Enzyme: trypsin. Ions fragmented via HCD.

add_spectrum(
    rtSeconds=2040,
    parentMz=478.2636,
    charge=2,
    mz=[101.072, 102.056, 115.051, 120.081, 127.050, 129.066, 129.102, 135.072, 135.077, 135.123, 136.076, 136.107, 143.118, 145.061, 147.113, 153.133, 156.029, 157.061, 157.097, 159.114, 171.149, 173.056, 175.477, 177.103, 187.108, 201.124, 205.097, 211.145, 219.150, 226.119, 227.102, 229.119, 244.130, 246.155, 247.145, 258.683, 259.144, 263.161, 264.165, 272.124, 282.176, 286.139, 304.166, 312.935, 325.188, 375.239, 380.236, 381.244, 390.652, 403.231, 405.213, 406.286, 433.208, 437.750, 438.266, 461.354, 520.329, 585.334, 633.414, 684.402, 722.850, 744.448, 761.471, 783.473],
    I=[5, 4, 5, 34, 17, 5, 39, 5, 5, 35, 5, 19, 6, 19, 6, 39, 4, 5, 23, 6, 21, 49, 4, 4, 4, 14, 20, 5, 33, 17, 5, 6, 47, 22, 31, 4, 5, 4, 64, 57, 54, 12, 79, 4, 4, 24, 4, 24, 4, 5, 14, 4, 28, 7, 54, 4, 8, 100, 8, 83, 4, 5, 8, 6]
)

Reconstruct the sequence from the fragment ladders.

The precursor ion (m/z 478.2636, charge 2+) has a neutral mass of 954.513 Da.

y series (read from the C-terminus; start 19.018, water plus a proton):
y1 153.133: +134.115 = K(+6.02)
y2 282.176: +129.043 = E
y3 381.244: +99.068 = V
y4 438.266: +57.022 = G
y5 585.334: +147.068 = F
y6 684.402: +99.068 = V
y7 783.473: +99.071 = V
Last y ion to MH+: 172.05 = a gap that may be D + G (this step gives no order)

b ladder, read from the N-terminal end, beginning with a proton (1.007):
b2 173.056: +172.049 = a gap that may be D + G (this step gives no order)
b3 272.124: +99.068 = V

Putting the steps together: (172.049 Da)VVFGVEK(+6). This is not a full sequence.

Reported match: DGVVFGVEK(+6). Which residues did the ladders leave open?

172.049 Da is DG, whose residues add up to 172.048.
Whole peptide: calculated 954.512 Da, measured 954.513.

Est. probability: 99%
Identified fragments: 102.056 = imm E; 120.081 = imm F; 129.102 = int(GV-CO); 135.123 = y1-H2O; 136.107 = y1-NH3; 145.061 = a2; 153.133 = y1; 157.097 = int(GV); 173.056 = b2; 177.103 = int(FG-CO); 201.124 = int(VE-CO); 205.097 = int(FG); 219.150 = int(VF-CO); 229.119 = int(VE); 244.130 = a3; 247.145 = int(VF); 264.165 = y2-H2O; 272.124 = b3; 282.176 = y2; 286.139 = int(GVE); 304.166 = int(VFG); 381.244 = y3; 403.231 = int(GVVF); 433.208 = int(FGVE); 438.266 = y4; 585.334 = y5; 684.402 = y6; 783.473 = y7